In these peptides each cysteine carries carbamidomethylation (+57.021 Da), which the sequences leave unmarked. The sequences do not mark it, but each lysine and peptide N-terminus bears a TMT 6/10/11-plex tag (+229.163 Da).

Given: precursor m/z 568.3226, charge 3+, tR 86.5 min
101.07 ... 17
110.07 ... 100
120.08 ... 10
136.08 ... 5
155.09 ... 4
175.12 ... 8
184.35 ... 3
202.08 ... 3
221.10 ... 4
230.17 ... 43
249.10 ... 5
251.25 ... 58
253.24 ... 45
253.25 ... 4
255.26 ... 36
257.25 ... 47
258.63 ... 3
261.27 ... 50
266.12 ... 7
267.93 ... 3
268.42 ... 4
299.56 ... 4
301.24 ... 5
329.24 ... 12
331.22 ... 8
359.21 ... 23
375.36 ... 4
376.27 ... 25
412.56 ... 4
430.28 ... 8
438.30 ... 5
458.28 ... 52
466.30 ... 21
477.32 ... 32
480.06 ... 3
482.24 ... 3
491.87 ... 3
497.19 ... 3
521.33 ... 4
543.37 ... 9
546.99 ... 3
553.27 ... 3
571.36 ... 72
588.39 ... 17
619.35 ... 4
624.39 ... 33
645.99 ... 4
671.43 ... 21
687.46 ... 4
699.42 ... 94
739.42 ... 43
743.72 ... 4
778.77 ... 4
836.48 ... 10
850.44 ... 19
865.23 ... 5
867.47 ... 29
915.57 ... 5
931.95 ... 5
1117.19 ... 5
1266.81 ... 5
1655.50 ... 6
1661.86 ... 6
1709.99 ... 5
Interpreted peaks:
y1 +K 376.27
y2 +T 477.32
y3 +F 624.39
y4 +D 739.42
y5 +Q 867.47
b1 +E 359.21
b2 +V 458.28
b3 +L 571.36
b4 +Q 699.42
b5 +H 836.48
y5-NH3 850.44
a1 331.22
a2 430.28
a3 543.37
a4 671.43
QH internal 266.12
imm Q 101.07
imm H 110.07
imm F 120.08
tag ion 230.17
Likeliest peptide: EVLQHQDFTK - 99%
Mods: only the fixed ones
Chemical formula: C71[13C]8H125N17[15N]2O22
Calculated mass: 1701.9456 Da
Cleavages seen: 9 of 9
Source protein: EH domain-containing protein 1 (MGAL_10B084534, A0A8B6D865)
Location: 437-446
Organism: Mytilus galloprovincialis
Precursor neutral mass: 1701.946 Da

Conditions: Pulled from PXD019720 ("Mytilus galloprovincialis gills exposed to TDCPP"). Material from Mytilus galloprovincialis was analysed. Gill proteins extracted in urea/thiourea/CHAPS, pooled (4 gills), acetone-precipitated, reduced, alkylated, trypsin-digested, TMT6plex-labelled, high-pH reversed-phase fractionated (8 fractions); nanoLC-MS/MS on an LTQ Orbitrap Elite. The sample was digested using trypsin. The mass spectrometer was LTQ Orbitrap Elite.